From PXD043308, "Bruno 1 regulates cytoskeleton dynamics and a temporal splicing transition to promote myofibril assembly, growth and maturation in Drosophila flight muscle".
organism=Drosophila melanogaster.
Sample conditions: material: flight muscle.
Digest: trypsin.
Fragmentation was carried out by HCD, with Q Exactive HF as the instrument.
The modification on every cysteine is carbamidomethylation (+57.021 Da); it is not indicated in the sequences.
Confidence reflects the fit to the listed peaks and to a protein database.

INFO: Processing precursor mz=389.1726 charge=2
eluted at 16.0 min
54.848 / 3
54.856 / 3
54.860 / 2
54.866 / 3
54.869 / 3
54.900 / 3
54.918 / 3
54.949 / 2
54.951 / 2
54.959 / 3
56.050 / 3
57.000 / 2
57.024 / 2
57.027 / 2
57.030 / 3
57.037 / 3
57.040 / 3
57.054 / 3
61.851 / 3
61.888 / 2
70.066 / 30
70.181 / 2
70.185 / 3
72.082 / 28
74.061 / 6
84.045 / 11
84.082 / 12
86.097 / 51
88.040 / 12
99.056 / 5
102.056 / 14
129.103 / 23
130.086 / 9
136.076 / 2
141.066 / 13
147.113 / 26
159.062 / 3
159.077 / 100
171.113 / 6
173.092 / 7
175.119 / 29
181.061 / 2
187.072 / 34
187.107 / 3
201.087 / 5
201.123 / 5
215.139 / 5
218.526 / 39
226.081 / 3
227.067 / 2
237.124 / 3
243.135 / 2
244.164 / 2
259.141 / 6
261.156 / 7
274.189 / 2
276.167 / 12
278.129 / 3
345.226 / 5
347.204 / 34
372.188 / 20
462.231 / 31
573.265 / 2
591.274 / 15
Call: DAEDATR
Est. probability: 0.99
Competing matches: none found
Mods: none | Chemical formula: C29H48N10O15 | Theoretical neutral mass: 776.3301 Da | Share of listed intensity explained: 45% | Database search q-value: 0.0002 | Precursor neutral mass: 776.331 Da | Order taken from the database: D1-A2
Labelled peaks: Imm-T = 74.061, Imm-E-H2O = 84.045, a1 = 88.040, Imm-E = 102.056, a2 = 159.077, y1 = 175.119, b2 = 187.072, y2-NH3 = 259.141, y2 = 276.167, y3 = 347.204, y4 = 462.231, y5-H2O = 573.265, y5 = 591.274